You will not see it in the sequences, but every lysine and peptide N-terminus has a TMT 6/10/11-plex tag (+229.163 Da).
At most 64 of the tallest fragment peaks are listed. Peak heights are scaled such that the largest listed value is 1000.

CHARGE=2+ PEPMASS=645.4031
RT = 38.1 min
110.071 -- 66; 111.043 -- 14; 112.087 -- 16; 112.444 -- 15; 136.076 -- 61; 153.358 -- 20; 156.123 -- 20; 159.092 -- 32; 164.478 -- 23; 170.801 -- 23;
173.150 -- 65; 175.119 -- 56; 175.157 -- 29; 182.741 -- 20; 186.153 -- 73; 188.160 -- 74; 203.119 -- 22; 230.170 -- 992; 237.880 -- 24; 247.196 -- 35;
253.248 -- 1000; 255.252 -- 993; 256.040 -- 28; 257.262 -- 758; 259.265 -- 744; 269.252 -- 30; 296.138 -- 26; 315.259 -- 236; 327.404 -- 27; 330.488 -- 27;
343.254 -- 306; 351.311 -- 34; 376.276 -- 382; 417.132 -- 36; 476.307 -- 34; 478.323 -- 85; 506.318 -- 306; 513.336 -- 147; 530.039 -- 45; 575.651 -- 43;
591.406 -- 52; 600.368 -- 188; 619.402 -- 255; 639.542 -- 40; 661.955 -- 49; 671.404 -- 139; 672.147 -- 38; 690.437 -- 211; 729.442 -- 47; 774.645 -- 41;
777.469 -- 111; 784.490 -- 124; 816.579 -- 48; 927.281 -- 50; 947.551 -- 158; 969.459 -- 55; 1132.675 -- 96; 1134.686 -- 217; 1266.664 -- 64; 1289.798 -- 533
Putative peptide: LYLASHK (confident)
PTMs: only the fixed ones
Chemical formula: C55[13C]8H102N12[15N]2O14
Error: +0.6 ppm
Share of listed intensity explained: 46%
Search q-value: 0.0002
What each peak is: {"376.276": "y(1) +K", "513.336": "y(2) +H", "600.368": "y(3) +S", "671.404": "y(4) +A", "784.490": "y(5) +L", "947.551": "y(6) +Y", "343.254": "b(1) +L", "506.318": "b(2) +Y", "619.402": "b(3) +L", "690.437": "b(4) +A", "777.469": "b(5) +S", "315.259": "a(1)", "478.323": "a(2)", "591.406": "a(3)", "1289.798": "precursor", "296.138": "int ASH", "110.071": "Imm-H", "136.076": "Imm-Y", "230.170": "tag ion"}

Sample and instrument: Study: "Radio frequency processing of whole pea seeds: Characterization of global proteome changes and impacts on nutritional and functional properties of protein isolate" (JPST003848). The sample originates from Lathyrus oleraceus subsp. oleraceus. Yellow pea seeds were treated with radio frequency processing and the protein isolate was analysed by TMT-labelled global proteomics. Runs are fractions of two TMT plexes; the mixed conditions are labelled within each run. Sample details: material: seed protein isolate. The protease used was trypsin. The instrument in this experiment was Q Exactive.